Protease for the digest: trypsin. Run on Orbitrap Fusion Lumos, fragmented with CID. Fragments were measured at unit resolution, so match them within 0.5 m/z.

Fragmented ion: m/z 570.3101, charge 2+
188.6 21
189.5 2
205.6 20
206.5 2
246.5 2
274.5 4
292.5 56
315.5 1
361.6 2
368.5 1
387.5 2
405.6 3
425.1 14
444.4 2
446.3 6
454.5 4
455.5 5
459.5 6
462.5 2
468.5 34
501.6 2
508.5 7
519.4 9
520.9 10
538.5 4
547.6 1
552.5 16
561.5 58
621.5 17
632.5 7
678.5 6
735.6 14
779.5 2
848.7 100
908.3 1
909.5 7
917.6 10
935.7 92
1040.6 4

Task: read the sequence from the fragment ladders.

A neutral mass of 1138.606 Da follows from the precursor at m/z 570.3101 with charge 2+.

y ladder from the C-terminus, baseline water + proton = 19.018:
y2 292.5: +273.5 = a gap that could be S + W
y4 462.5: +170.0 = a gap that could be A + V, or G + L/I
y5 519.4: +56.9 = G
y6 632.5: +113.1 = L/I
How far from the last y ion to MH+? 507.1 = a gap that could be D + Y, or F + M, or M + M(+15.99), after taking off the terminal +229.16

We read the b series from the N-terminus, starting from a proton (1.007):
b2 508.5: +507.5 = a gap that could be D + Y, or F + M, or M + M(+15.99), after taking off the terminal +229.16
b3 621.5: +113.0 = L/I
b4 678.5: +57.0 = G
b5 735.6: +57.1 = G
b6 848.7: +113.1 = L/I
b7 935.7: +87.0 = S
MH+ - H2O - last b ion: 185.9 = W

From these steps alone: [507.5]LGGLSW. Mass does not tell L from I, so L stands for either.

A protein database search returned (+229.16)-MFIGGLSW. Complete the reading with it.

(+229.16)-MF accounts for the 507.5 gap (calc. 507.272).
Calculated mass 1138.605 Da; observed 1138.606 Da.

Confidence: high
Explained peaks: b6+ = 848.7 | b7+ = 935.7 | p-H2O++ = 561.5 | y2+ = 292.5 | b3+ = 621.5 | b5+ = 735.6 | b7-H2O+ = 917.6 | y5+ = 519.4 | y6+ = 632.5 | b2+ = 508.5 | b4+ = 678.5 | y4+ = 462.5 | y4-H2O+ = 444.4